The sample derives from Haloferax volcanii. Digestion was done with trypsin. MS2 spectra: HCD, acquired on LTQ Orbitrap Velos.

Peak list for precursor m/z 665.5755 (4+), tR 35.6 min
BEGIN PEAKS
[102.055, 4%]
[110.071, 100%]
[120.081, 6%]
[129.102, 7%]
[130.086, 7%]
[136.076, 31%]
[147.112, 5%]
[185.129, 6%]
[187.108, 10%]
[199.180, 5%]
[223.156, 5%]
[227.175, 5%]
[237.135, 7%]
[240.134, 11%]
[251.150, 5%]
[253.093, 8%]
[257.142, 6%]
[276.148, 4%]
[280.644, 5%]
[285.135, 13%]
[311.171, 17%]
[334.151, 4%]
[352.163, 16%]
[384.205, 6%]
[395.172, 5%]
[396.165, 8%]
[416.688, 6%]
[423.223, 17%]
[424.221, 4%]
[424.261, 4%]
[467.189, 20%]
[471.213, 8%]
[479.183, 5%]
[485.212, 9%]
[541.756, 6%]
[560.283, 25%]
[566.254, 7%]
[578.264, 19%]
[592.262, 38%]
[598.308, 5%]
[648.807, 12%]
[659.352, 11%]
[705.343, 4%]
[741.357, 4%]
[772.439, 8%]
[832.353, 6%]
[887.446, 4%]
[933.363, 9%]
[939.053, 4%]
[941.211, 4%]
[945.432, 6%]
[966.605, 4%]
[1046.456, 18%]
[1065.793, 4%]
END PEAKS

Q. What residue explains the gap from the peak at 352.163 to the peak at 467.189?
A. The gap amounts to 115.026; the matching residue is aspartate (D) at residue mass 115.027.

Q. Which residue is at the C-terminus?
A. Lysine (K)

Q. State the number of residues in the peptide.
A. Residue count: 22.

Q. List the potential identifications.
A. DVHDVHDDLHLLAEYDIVHFEK
Confidence in the match: high, 99%

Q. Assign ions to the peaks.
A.
102.055,imm E
110.071,imm H
120.081,imm F
129.102,y1-H2O+
130.086,y1-NH3+
136.076,imm Y
147.112,y1+
185.129,internal LA
187.108,a2+
199.180,internal LL-CO
223.156,internal LH-CO
227.175,internal LL
237.135,internal VH
251.150,internal LH
253.093,internal HD
257.142,internal HF-CO
280.644,y4++
285.135,internal HF
334.151,b3-H2O+
352.163,b3+
384.205,internal VHF
395.172,b10+++
423.223,y3+
467.189,b4+
560.283,y4+
566.254,b5+
592.262,b10++
648.807,b11++
659.352,y5+
705.343,b12++
772.439,y6+
887.446,y7+
933.363,b8+
1046.456,b9+

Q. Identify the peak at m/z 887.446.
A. What appears at m/z 887.446 is y7+, namely the last 7 residues (DIVHFEK), charge 1+.

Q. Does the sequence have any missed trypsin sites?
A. No missed cleavages.

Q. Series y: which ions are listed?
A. y1, y3, y4, y5, y6 and y7.